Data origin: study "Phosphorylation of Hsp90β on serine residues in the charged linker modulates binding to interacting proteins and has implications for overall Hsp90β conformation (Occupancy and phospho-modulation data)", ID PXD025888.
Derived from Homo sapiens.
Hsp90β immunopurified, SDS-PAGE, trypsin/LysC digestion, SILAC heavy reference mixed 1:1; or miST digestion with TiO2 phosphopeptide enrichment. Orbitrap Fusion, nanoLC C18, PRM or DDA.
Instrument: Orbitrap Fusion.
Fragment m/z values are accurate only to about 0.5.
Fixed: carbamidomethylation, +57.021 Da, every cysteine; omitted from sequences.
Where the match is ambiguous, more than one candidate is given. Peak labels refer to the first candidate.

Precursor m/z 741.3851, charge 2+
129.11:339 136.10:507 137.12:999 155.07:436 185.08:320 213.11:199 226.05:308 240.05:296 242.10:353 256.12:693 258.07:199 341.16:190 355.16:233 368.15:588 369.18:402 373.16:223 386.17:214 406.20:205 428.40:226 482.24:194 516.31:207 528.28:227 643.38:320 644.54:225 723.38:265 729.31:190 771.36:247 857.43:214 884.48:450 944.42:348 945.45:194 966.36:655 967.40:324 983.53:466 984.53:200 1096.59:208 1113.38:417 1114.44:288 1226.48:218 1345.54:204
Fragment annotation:
y1-18: 137.12
y2: 256.12
b9: 966.36
imm(Y): 136.10
y1: 155.07
b10: 1113.38
b9 isotope: 967.40
b10 isotope: 1114.44
y6-18: 723.38
b11: 1226.48
y4: 516.31
b4: 406.20
y12: 1345.54
Assignment: K(+8.01)GPDGYDPQFITK(+8.01) [99%]
PTMs: a heavy SILAC label on K1 and a heavy SILAC label on K13
Molecular formula: C55[13C]12H100N12[15N]4O21
Calculated monoisotopic mass: 1480.7533 Da
Mass error: +1.6 ppm
Explained intensity: 42%
Bond coverage: 6 of 12
From protein: Helicase MOV-10 (MOV10, Q9HCE1)
Neutral mass: 1480.756 Da
Residues whose order the peaks leave open: G2-D4, G5-Q9